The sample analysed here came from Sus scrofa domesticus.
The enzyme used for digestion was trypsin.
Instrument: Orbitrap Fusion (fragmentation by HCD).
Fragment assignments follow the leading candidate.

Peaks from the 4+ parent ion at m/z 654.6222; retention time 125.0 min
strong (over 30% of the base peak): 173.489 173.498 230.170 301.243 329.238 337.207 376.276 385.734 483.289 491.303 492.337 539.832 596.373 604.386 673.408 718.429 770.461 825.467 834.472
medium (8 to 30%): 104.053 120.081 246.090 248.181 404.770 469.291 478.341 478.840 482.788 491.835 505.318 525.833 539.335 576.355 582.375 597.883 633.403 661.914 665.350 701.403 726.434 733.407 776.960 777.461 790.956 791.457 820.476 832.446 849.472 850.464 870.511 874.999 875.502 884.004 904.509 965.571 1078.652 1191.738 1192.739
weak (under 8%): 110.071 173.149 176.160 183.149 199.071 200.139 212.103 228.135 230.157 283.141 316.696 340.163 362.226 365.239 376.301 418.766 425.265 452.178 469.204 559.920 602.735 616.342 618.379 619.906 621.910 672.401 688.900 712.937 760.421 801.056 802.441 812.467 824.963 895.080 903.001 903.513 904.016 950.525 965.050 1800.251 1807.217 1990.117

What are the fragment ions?
y1 376.28
y2 491.30
y3 604.39
y4 718.43
y5 849.47
b1 329.24
b5++ 492.34
b7++ 597.88
b8++ 633.40
b9++ 661.91
b10++ 726.43
b11++ 790.96
b12++ 834.47
b13++ 884.00
y4-NH3 701.40
y5-NH3 832.45
b12-H2O++ 825.47
b13-H2O++ 875.00
a1 301.24
internal-PNA 283.14
internal-PNAG 340.16
internal-PNAGE 469.20
immonium M 104.05
tag ion 230.17
b11++ 13C 791.46
b13-H2O++ 13C 875.50

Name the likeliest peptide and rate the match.
[TMT6plex]-VPSIK[TMT6plex]PNAGEESVMNLDK[TMT6plex] (confident)